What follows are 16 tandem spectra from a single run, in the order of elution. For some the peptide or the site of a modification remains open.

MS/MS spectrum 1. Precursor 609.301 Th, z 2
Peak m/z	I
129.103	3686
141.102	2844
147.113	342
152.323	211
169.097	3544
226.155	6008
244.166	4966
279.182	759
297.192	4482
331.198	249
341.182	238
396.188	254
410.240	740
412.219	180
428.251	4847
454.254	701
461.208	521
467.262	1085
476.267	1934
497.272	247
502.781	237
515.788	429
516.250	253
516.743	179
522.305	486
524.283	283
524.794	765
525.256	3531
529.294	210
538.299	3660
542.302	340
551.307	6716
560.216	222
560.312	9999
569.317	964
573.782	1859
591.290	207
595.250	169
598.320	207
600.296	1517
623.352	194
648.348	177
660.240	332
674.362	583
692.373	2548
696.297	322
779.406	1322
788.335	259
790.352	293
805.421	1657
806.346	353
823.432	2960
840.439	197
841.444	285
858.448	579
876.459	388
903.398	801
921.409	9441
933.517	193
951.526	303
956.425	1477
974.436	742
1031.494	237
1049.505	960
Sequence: APKPQTS(ph)PSPK
Confidence in the match: 99%
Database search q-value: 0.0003
What each peak is: y1-H2O (129.103) | a2 (141.102) | y1 (147.113) | b2 (169.097) | y2-H2O (226.155) | y2 (244.166) | b3-H2O (279.182) | b3 (297.192) | y3 (331.198) | y4-H2O (410.240) | y8-H3PO4^2 (412.219) | y4 (428.251) | y8^2 (461.208) | y9-H3PO4^2 (476.267) | y5-H3PO4 (497.272) | y9-H2O^2 (516.250) | y9-NH3^2 (516.743) | b5 (522.305) | y10-H3PO4^2 (524.794) | y9^2 (525.256) | p-H3PO4^2 (560.312) | y10^2 (573.782) | y5 (595.250) | y6-H3PO4 (598.320) | p-H2O^2 (600.296) | b6 (623.352) | b7-H3PO4 (692.373) | y6 (696.297) | b7 (790.352) | y7-H2O (806.346) | y8-H3PO4 (823.432) | b9-H3PO4 (876.459) | y8-H2O (903.398) | y8 (921.409) | y9-H3PO4 (951.526) | b9-H2O (956.425) | b9 (974.436) | y9-H2O (1031.494) | y9 (1049.505)

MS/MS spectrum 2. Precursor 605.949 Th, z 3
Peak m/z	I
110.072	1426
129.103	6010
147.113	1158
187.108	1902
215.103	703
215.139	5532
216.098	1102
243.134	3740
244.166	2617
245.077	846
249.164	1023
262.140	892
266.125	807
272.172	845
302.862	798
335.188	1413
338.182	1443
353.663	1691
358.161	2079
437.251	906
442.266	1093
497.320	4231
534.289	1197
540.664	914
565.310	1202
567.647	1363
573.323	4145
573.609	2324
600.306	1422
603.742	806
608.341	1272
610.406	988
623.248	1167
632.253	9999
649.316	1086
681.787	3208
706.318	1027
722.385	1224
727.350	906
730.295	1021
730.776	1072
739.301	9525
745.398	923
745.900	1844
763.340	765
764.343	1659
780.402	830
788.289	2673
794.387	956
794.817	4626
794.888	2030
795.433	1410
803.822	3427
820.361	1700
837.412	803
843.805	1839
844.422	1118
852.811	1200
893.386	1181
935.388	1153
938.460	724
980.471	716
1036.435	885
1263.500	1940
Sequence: LSHVQSQTN(deam)GGPS(ph)PTPK
Confidence in the match: 90%
What each peak is: immonium H (110.072) | y1-H2O (129.103) | y1 (147.113) | y2 (244.166) | b3 (338.182) | y6^2 (353.663) | b4 (437.251) | y4 (442.266) | b5 (565.310) | y6-H3PO4 (608.341) | y13-NH3^2 (681.787) | y6 (706.318) | y8-H3PO4 (722.385) | y7 (763.340) | b7 (780.402) | y8 (820.361) | y9-H3PO4 (837.412) | y9 (935.388) | y10-H3PO4 (938.460) | y10 (1036.435)

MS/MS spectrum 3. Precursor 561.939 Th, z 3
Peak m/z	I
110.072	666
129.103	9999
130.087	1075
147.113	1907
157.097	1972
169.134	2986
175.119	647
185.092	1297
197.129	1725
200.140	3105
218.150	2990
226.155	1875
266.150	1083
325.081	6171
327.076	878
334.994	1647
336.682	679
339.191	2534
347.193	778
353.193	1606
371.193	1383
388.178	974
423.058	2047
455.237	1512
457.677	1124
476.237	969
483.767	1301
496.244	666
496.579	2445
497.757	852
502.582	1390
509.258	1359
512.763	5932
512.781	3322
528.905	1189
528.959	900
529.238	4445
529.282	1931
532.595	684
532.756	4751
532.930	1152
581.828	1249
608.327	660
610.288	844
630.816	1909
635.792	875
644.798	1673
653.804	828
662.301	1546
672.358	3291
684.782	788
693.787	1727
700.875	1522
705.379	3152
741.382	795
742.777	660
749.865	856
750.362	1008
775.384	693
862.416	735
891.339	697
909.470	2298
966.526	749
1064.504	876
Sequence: SPSVS(ph)PSKQPVSTSSK with an M+1 precursor
Confidence in the match: 65%
Could also be: SPSVSPS(ph)KQPVSTSSK with an M+1 precursor [20%]
Positional isomers that this scan does not fully resolve.
What each peak is under the best match: y1-H2O (129.103) | y1-NH3 (130.087) | y1 (147.113) | a2 (157.097) | b2 (185.092) | y7^2 (353.193) | b4 (371.193) | y5 (509.258) | b10-H2O^2 (529.238) | y15^3 (532.595) | y15^3 13C (532.930) | y6 (608.327) | y14-H3PO4^2 (700.875) | y7 (705.379) | y14^2 (749.865) | y14^2 13C (750.362)

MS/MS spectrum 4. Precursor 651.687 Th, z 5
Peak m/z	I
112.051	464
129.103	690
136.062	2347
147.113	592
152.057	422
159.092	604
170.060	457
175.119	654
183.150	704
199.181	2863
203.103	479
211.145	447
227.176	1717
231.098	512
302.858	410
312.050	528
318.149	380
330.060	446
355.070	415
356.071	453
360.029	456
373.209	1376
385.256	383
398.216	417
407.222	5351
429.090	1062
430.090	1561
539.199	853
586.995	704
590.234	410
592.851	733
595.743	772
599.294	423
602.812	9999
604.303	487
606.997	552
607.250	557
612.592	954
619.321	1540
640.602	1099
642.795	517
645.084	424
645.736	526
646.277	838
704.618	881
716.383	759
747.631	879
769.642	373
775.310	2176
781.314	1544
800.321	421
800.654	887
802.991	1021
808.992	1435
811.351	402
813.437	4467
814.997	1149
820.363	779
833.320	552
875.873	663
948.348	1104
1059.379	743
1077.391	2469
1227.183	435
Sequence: TEEERT(ph)PN(deam)HDGGKHTEPNETTPLTEPEK
Confidence in the match: 45%
Could also be: TEEERT(ph)PNHDGGKHTEPN(deam)ETTPLTEPEK [10%]
What each peak is under the best match: y1-H2O (129.103) | y1 (147.113) | a2 (203.103) | b2 (231.098) | y3 (373.209) | y7-H2O^2 (398.216) | y7^2 (407.222) | b10^2 (645.736) | y6 (716.383) | y7 (813.437)

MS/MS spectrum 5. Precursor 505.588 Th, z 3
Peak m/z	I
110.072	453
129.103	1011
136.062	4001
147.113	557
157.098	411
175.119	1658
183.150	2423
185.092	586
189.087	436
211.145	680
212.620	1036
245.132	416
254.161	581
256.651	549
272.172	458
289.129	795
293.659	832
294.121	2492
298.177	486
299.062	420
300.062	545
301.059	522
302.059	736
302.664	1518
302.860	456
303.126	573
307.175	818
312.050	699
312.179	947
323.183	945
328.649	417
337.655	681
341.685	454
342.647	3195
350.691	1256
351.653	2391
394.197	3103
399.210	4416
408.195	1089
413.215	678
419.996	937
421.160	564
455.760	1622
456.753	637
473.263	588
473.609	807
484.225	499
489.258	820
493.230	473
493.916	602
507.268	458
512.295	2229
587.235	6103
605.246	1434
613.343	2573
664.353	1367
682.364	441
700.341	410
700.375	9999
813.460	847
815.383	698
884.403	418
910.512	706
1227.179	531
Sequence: PRS(ph)PSPISTLSHR
Confidence in the match: 99%
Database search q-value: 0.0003
What each peak is: immonium H (110.072) | int PS-CO (157.098) | y1 (175.119) | int PI-CO (183.150) | int PS (185.092) | int ST (189.087) | int PI (211.145) | b2 (254.161) | y4^2 (256.651) | b5-H2O^2 (294.121) | int SPI (298.177) | b6-H3PO4^2 (302.664) | b5^2 (303.126) | y5^2 (307.175) | y2 (312.179) | b3-H3PO4 (323.183) | y6-H2O^2 (341.685) | b6-H2O^2 (342.647) | y6^2 (350.691) | b6^2 (351.653) | y3 (399.210) | b7^2 (408.195) | b3 (421.160) | y8^2 (455.760) | b9-H2O^2 (493.230) | b5-H3PO4 (507.268) | y4 (512.295) | b5-H2O (587.235) | b5 (605.246) | y5 (613.343) | y6-H2O (682.364) | y12-H2O^2 (700.341) | y6 (700.375) | y7 (813.460) | b7 (815.383) | b8-H2O (884.403) | y8 (910.512)

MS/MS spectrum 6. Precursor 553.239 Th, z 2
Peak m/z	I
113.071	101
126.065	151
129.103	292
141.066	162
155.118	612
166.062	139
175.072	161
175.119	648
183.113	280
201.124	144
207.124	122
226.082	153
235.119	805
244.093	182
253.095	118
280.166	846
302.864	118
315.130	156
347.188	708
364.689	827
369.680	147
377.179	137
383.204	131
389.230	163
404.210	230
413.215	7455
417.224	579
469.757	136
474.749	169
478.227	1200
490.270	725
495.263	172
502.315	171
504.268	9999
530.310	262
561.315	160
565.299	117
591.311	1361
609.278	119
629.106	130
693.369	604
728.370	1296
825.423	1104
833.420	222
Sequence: SSS(ph)APNVHIN
Confidence in the match: 75%
What each peak is: b2 (175.072) | b3-H3PO4 (244.093) | b4-H3PO4 (315.130) | y6^2 (347.188) | y3 (383.204) | y8-H3PO4^2 (417.224) | y6 (693.369) | y8-H3PO4 (833.420)

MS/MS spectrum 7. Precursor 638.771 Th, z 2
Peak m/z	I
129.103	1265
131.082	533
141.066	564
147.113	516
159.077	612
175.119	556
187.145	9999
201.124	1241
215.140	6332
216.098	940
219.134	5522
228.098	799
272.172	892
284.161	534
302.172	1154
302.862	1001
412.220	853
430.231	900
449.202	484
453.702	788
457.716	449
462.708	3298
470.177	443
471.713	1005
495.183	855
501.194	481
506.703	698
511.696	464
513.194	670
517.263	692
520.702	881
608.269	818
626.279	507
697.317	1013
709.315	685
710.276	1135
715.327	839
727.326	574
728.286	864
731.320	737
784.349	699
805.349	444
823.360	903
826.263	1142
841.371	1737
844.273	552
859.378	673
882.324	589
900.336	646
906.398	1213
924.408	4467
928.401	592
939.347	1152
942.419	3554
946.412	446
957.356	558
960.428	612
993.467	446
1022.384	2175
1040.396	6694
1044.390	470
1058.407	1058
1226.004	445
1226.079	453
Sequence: TLSQSS(ph)ESGTLS
Confidence in the match: 85%
Could also be: TLSQSSES(ph)GTLS [10%]
Positional isomers that this scan does not fully resolve.
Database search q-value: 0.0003
What each peak is under the best match: int GT-CO (131.082) | int GT-H2O (141.066) | int GT (159.077) | a2 (187.145) | y2-H2O (201.124) | b2 (215.140) | int SQ (216.098) | y2 (219.134) | b3-H2O (284.161) | b3 (302.172) | b4-H2O (412.220) | b4 (430.231) | b5 (517.263) | b7-H3PO4 (715.327) | b9-H3PO4 (859.378) | b8-H2O (882.324) | b8 (900.336) | b9-H2O (939.347) | b9 (957.356) | b10-H3PO4 (960.428) | b10-H2O (1040.396) | y10-H2O (1044.390) | b10 (1058.407)

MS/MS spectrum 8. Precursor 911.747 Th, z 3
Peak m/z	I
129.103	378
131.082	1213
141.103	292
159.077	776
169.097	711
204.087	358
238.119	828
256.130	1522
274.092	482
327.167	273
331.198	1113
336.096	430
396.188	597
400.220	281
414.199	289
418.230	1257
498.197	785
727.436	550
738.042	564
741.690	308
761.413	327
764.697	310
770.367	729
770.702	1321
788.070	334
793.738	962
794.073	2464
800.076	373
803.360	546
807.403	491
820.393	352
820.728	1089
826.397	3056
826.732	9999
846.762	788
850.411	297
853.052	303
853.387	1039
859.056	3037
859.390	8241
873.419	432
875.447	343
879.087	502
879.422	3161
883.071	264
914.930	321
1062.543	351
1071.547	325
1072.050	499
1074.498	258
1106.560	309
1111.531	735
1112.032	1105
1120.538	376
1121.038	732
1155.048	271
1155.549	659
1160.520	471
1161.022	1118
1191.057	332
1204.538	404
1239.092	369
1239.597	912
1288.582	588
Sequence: SAPASPVQS(ph)PAKEAET(ph)KS(ph)PLVSPSK
Confidence in the match: 45%
What each peak is: y1-H2O (129.103) | a2 (131.082) | b2 (159.077) | b3-H2O (238.119) | b3 (256.130) | b4 (327.167) | y3 (331.198) | b5-H2O (396.188) | y4-H2O (400.220) | b5 (414.199) | y4 (418.230) | y7 (727.436) | b9-H3PO4 (807.403) | y23^3 (859.056) | y23^3 13C (859.390) | p-H3PO4^3 (879.087) | y16^2 (914.930) | y20-H3PO4^2 (1111.531) | y20-H3PO4^2 13C (1112.032) | y21-H3PO4^2 (1155.048) | y21-H3PO4^2 13C (1155.549) | y20^2 (1160.520) | y20^2 13C (1161.022) | y23-H3PO4^2 (1239.092) | y23-H3PO4^2 13C (1239.597)

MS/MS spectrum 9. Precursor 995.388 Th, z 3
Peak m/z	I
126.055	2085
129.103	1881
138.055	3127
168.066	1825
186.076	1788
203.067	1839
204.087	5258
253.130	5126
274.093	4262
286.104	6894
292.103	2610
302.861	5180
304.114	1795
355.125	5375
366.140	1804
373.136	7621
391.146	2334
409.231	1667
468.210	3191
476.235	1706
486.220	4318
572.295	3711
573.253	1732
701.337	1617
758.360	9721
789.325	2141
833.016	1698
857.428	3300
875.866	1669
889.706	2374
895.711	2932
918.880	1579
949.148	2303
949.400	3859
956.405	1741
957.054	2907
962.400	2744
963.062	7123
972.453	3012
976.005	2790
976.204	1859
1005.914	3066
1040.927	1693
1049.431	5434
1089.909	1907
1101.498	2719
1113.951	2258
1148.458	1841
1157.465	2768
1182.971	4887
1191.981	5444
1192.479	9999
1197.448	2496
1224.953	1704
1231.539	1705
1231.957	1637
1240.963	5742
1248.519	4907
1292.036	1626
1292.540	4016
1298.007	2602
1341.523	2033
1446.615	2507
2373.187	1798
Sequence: DSTSLSS(ph)ESSSSSSESEEEDVGEYRPH
Confidence in the match: 95%
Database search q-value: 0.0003
What each peak is: b2 (203.067) | y2 (253.130) | b3-H2O (286.104) | b3 (304.114) | b4-H2O (373.136) | b4 (391.146) | y3 (409.231) | b5-H2O (486.220) | y4 (572.295) | b6-H2O (573.253) | y5 (701.337) | y6 (758.360) | b8-H3PO4 (789.325) | y7 (857.428) | y16^2 (918.880) | y17^2 (962.400) | y8 (972.453) | y18^2 (1005.914) | y19^2 (1049.431) | y9 (1101.498) | y20^2 (1113.951) | y21-H3PO4^2 (1148.458) | y22-H3PO4^2 (1191.981) | y22-H3PO4^2 13C (1192.479) | y21^2 (1197.448) | y22-H2O^2 (1231.957) | y22^2 (1240.963) | y23-H3PO4^2 (1248.519) | y24-H3PO4^2 (1292.036) | y24-H3PO4^2 13C (1292.540) | y12 (1446.615)

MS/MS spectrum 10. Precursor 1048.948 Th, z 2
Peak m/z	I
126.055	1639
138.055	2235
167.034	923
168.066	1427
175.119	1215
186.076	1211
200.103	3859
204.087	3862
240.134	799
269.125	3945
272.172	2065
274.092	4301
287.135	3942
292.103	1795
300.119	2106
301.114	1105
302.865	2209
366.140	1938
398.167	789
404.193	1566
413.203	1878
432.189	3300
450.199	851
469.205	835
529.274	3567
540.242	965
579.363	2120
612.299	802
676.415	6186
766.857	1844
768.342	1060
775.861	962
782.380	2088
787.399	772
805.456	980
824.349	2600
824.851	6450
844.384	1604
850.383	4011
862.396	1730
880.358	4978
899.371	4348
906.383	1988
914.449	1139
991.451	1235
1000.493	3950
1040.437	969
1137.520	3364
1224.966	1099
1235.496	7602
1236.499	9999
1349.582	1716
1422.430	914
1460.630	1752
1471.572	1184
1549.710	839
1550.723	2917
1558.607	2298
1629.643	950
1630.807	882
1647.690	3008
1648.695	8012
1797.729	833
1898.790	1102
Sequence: AQSYPSDLPEEPSS(ph)PQER
Confidence in the match: 75%
Could also be: AQSYPSDLPEEPS(ph)SPQER [10%]
Positional isomers that this scan does not fully resolve.
What each peak is under the best match: y1 (175.119) | b2 (200.103) | b3-H2O (269.125) | b3 (287.135) | int PSD (300.119) | int PSDL (413.203) | b4-H2O (432.189) | b4 (450.199) | y4 (529.274) | y7-H3PO4 (782.380) | y14^2 (824.349) | b8-H2O (844.384) | b8 (862.396) | y7 (880.358) | p-NH3^2 (1040.437) | y10-H3PO4 (1137.520) | y10 (1235.496) | y10 13C (1236.499) | y14-H3PO4 (1549.710) | y14 (1647.690)

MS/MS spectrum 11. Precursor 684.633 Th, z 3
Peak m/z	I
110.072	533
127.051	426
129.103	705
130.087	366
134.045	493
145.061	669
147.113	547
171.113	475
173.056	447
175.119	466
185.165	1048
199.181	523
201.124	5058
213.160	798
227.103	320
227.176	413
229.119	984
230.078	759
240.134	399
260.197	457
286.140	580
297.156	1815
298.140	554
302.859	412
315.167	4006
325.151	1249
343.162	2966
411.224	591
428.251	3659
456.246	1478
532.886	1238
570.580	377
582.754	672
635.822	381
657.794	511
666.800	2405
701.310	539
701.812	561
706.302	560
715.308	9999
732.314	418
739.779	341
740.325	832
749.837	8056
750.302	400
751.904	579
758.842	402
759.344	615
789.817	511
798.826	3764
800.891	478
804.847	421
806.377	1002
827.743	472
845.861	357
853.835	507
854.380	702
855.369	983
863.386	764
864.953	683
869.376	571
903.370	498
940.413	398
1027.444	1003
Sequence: GN(deam)GLIPS(ph)PAHSAHC(cam)SFYR
Confidence in the match: 90%
What each peak is: immonium H (110.072) | a2 (145.061) | b2 (173.056) | y1 (175.119) | b3 (230.078) | int N(deam)GL (286.140) | a4 (315.167) | b4-H2O (325.151) | b4 (343.162) | a5 (428.251) | b5 (456.246) | y9^2 (582.754) | y11-H2O^2 (657.794) | y11^2 (666.800) | y12-H3PO4^2 (701.310) | y12-H3PO4^2 13C (701.812) | y5 (732.314) | y13-H3PO4^2 (749.837) | y12^2 (750.302) | y13-H2O^2 (789.817) | y13^2 (798.826) | y14-H3PO4^2 (806.377) | y14^2 (855.369) | y6 (869.376) | y7 (940.413) | y8 (1027.444)

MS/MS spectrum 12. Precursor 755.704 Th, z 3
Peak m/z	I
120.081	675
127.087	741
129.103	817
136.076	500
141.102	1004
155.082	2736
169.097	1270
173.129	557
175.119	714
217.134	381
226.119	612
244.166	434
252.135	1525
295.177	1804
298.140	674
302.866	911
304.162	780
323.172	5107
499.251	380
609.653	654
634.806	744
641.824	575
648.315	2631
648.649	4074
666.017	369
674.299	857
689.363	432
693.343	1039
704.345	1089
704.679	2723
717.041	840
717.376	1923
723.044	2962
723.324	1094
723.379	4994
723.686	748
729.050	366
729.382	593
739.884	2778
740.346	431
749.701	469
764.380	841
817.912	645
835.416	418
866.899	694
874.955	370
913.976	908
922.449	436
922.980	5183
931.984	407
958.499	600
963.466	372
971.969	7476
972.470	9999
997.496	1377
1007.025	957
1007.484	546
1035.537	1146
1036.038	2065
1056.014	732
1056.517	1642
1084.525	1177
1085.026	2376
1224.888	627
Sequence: PGPAPLSS(ph)PVREPPQLEEER
Confidence in the match: 50%
Could also be: PGPAPLS(ph)SPVREPPQLEEER [45%]
Positional isomers that this scan does not fully resolve.
What each peak is under the best match: a2 (127.087) | int PA-CO (141.102) | b2 (155.082) | int PA (169.097) | y1 (175.119) | int PQ (226.119) | b3 (252.135) | a4 (295.177) | y2 (304.162) | b4 (323.172) | y8^2 (499.251) | b12^2 (634.806) | y10^2 (641.824) | b8-H3PO4 (689.363) | y18^3 (704.345) | p-H3PO4^3 (723.044) | p-H3PO4^3 13C (723.379) | y12^2 (739.884) | p-H2O^3 (749.701) | y14-H3PO4^2 (817.912) | y14^2 (866.899) | y16-H3PO4^2 (922.980) | y17-H3PO4^2 (958.499) | y16^2 (971.969) | b18-H2O^2 (972.470) | y8 (997.496) | y18-H3PO4^2 (1007.025) | y17^2 (1007.484) | y19-H3PO4^2 (1035.537) | y19-H3PO4^2 13C (1036.038) | y18^2 (1056.014) | y18^2 13C (1056.517) | y19^2 (1084.525) | y19^2 13C (1085.026)

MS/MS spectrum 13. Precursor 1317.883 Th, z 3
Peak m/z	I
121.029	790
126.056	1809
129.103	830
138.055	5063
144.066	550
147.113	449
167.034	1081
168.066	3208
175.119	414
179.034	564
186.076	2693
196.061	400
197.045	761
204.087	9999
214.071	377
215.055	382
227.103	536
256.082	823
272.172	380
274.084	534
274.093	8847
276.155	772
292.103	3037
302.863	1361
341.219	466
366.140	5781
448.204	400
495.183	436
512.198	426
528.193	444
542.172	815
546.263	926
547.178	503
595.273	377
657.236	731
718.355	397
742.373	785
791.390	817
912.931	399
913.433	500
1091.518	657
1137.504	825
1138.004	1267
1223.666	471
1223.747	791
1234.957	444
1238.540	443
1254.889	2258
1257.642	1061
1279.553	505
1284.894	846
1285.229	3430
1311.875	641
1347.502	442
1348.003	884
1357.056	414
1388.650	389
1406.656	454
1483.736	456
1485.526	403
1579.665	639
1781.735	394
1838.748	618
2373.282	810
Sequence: KC(cam)TIAGVAYGHVPEPEDYGC(cam)S(ph)PDEWQNSQFGDEK with an M+1 precursor
Confidence in the match: 85%
What each peak is: y1-H2O (129.103) | y1 (147.113) | y2 (276.155) | y4 (448.204) | y5 (595.273) | b14^2 (742.373) | b17^2 (912.931) | b17^2 13C (913.433) | b21-H3PO4^2 (1137.504) | b21-H3PO4^2 13C (1138.004) | y10 (1238.540) | b12 (1257.642) | p-H3PO4^3 (1284.894) | p-H3PO4^3 13C (1285.229) | p-NH3^3 (1311.875) | y22^2 (1347.502) | y22^2 13C (1348.003) | b24^2 (1357.056) | b14 (1483.736) | y13 (1579.665)

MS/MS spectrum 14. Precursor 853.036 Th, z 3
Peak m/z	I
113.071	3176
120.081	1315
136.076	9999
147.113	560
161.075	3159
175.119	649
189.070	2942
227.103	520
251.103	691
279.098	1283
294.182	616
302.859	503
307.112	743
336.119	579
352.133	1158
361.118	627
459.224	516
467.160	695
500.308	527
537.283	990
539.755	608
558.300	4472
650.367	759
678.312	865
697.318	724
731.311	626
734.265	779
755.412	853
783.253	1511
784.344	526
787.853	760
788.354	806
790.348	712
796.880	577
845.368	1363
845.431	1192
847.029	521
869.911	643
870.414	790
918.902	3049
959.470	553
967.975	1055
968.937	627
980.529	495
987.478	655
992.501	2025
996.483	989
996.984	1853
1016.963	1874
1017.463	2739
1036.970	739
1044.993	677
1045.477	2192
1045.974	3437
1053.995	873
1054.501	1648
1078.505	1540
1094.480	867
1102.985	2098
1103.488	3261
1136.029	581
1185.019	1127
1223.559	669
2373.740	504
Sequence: GMYDGPVFDLTTT(ph)PKGGT(ph)PAGSAR with an M+1 precursor
Confidence in the match: 55%
Could also be: GMYDGPVFDLT(ph)TTPKGGT(ph)PAGSAR with an M+1 precursor [20%]; GMYDGPVFDLTT(ph)TPKGGT(ph)PAGSAR with an M+1 precursor [10%]
Positional isomers that this scan does not fully resolve.
What each peak is under the best match: immonium F (120.081) | immonium Y (136.076) | a2 (161.075) | y1 (175.119) | b2 (189.070) | int YD-CO (251.103) | int YD (279.098) | int YDG (336.119) | b3 (352.133) | int PVFD (459.224) | b4 (467.160) | y11^2 (539.755) | y6 (558.300) | y14^2 (731.311) | y15^2 (787.853) | y15^2 13C (788.354) | y16^2 (845.368) | p-NH3^3 (847.029) | y17-H3PO4^2 (869.911) | y17-H3PO4^2 13C (870.414) | y17^2 (918.902) | y19-H3PO4^2 (967.975) | y11-H3PO4 (980.529) | y20-H3PO4^2 (996.483) | y20-H3PO4^2 13C (996.984) | y19^2 (1016.963) | y19^2 13C (1017.463) | y20^2 (1045.477) | y20^2 13C (1045.974) | y21-H3PO4^2 (1053.995) | y21-H3PO4^2 13C (1054.501) | y11 (1078.505) | y21-NH3^2 (1094.480) | y21^2 (1102.985) | y21^2 13C (1103.488)

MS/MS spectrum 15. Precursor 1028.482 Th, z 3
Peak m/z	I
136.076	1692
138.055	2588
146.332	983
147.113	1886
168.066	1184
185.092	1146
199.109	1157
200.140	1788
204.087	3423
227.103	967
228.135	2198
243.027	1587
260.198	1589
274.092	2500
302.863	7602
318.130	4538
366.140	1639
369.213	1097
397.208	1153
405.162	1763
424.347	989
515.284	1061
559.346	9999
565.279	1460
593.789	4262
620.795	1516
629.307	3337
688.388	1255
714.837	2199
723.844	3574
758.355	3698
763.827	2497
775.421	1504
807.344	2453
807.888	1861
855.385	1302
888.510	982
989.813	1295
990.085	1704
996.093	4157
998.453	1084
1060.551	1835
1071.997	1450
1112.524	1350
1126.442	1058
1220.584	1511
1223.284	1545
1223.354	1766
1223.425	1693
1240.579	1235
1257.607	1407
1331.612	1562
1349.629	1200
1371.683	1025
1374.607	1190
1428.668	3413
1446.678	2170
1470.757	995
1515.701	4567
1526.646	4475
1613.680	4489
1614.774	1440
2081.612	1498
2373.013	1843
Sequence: QVSVTNDGSQLGALVS(ph)PEC(cam)GDLSEPTTLK with an M+1 precursor
Confidence in the match: 99%
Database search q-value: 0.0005
What each peak is: y1 (147.113) | int PT (199.109) | a2 (200.140) | int PE (227.103) | b2 (228.135) | y2 (260.198) | b4-NH3 (397.208) | b5 (515.284) | y5 (559.346) | y6 (688.388) | y13-H2O^2 (714.837) | y13^2 (723.844) | y14-H3PO4^2 (758.355) | y7 (775.421) | y14^2 (807.344) | y15-H3PO4^2 (807.888) | y8 (888.510) | b10-H2O (998.453) | y10 (1060.551) | b11-NH3 (1112.524) | y11 (1220.584) | b13-NH3 (1240.579) | b13 (1257.607) | y12-H2O (1331.612) | y12 (1349.629) | y13-H2O (1428.668) | y13 (1446.678) | y14-H3PO4 (1515.701) | y14 (1613.680) | y15-H3PO4 (1614.774)

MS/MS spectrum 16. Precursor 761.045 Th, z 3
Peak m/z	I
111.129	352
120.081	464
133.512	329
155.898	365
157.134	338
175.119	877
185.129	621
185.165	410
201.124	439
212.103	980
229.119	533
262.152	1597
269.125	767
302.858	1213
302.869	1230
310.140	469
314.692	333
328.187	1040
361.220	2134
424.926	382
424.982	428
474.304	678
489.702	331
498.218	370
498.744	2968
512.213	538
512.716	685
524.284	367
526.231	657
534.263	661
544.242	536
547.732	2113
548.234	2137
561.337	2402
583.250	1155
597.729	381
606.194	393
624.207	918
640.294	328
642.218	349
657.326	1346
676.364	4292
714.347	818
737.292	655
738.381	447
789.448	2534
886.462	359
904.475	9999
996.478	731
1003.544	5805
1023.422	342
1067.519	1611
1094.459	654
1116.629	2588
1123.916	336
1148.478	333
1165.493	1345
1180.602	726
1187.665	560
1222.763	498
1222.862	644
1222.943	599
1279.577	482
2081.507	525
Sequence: T(ph)PESFLGPNAALVDLDSLVSR
Confidence in the match: 95%
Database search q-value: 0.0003
What each peak is: immonium F (120.081) | int AL-CO (157.134) | y1 (175.119) | int AL (185.129) | int SL (201.124) | int PN (212.103) | int DL (229.119) | y2 (262.152) | int GPN (269.125) | b3-H3PO4 (310.140) | int LVD (328.187) | y3 (361.220) | y4 (474.304) | b5-H3PO4 (544.242) | y5 (561.337) | b5-H2O (624.207) | b5 (642.218) | b6-H3PO4 (657.326) | y6 (676.364) | b7-H3PO4 (714.347) | b6-H2O (737.292) | y7 (789.448) | y8-H2O (886.462) | y8 (904.475) | b10-H3PO4 (996.478) | y9 (1003.544) | b9 (1023.422) | b11-H3PO4 (1067.519) | b10 (1094.459) | y10 (1116.629) | b11-NH3 (1148.478) | b11 (1165.493) | b12-H3PO4 (1180.602) | y11 (1187.665)

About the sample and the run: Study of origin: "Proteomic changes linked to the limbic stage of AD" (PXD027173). Sample species: Homo sapiens. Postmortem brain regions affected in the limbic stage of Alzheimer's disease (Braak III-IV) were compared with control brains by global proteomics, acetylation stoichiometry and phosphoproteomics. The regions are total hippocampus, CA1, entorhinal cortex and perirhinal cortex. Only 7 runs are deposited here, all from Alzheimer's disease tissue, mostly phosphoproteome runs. Sample details: material: brain tissue, entorhinal cortex; clinical group: Alzheimer's disease (Braak stage III-IV); extract: Fe(III)-IMAC phosphopeptide enrichment. Protease for the digest: trypsin. Instrument and fragmentation method: Q Exactive HF, HCD.